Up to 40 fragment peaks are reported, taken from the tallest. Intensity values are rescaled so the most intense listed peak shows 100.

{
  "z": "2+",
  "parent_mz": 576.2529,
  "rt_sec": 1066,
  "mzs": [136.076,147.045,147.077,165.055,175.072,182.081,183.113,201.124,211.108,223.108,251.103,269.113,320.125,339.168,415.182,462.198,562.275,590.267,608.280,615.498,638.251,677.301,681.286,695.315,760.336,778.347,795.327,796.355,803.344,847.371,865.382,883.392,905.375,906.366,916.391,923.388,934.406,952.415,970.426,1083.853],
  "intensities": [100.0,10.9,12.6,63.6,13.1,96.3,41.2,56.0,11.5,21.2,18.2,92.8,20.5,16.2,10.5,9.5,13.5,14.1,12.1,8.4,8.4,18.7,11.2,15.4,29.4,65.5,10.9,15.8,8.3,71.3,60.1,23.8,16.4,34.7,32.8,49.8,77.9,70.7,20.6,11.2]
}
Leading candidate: EVQNHSTSSY (confident)
Mods: none; Chemical formula: C47H70N14O20; Precursor mass error: +1.9 ppm; Intensity explained: 67%; Backbone bonds with an ion: 8 of 9; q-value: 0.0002; Protein: Endogenous retroviral envelope protein HEMO (ERVMER34-1, Q9H9K5); Residues: 86-95; Precursor neutral mass: 1150.491 Da; Residues whose order the peaks leave open: E1-V2
What each peak is: {"136.076": "immonium Y", "147.077": "internal SS-CO", "175.072": "internal SS", "182.081": "y1", "201.124": "a2", "211.108": "b2-H2O", "251.103": "y2-H2O", "269.113": "y2", "339.168": "b3-H2O", "462.198": "y8++", "590.267": "b5-H2O", "608.280": "b5", "677.301": "b6-H2O", "681.286": "y6", "695.315": "b6", "778.347": "b7-H2O", "795.327": "y7", "796.355": "b7", "865.382": "b8-H2O", "883.392": "b8", "905.375": "y8-H2O", "906.366": "y8-NH3", "923.388": "y8", "952.415": "b9-H2O", "970.426": "b9"}

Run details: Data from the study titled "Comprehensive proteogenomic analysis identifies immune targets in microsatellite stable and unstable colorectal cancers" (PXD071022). The sample under study is from Homo sapiens. Recorded for this sample: material: primary tumor tissue (large intestine); clinical group: colorectal adenocarcinoma; extract: HLA class I peptides (W6/32 immunoprecipitation). There was no protease digestion in this experiment. Acquisition was done on Orbitrap Ascend.